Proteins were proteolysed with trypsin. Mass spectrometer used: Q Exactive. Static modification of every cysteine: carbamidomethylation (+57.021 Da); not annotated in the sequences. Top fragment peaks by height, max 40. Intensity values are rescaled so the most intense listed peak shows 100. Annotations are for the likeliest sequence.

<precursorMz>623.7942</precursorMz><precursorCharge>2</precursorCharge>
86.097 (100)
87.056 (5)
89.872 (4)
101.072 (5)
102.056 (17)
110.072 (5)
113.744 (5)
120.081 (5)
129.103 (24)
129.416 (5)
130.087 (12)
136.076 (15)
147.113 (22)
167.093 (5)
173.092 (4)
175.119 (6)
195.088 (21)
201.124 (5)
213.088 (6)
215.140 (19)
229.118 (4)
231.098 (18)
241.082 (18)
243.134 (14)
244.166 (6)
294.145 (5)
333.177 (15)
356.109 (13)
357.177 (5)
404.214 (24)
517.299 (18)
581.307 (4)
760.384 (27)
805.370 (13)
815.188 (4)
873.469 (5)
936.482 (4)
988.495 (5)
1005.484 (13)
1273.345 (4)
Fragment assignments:
147.113 → y1 +K
333.177 → y3 +GE
404.214 → y4 +A
517.299 → y5 +I
760.384 → y7 +NE
873.469 → y8 +L
988.495 → y9 +D
129.103 → y1-H2O
130.087 → y1-NH3
241.082 → b2-H2O
356.109 → b3-H2O
102.056 → a1
231.098 → a2
201.124 → internal DL-CO
215.140 → internal EI-CO
229.118 → internal DL
243.134 → internal EI
357.177 → internal LNE
86.097 → imm(L/I)
87.056 → imm(N)
Best hit: EEDLNEIAGEK
ID confidence: 0.99
Formula: C51H83N13O23; Calculated monoisotopic mass: 1245.5725 Da; Mass error: +1.1 ppm; Backbone bonds with an ion: 7 of 10; Observed mass: 1245.574 Da; Order not shown by the fragments: N5-E6, G9-E10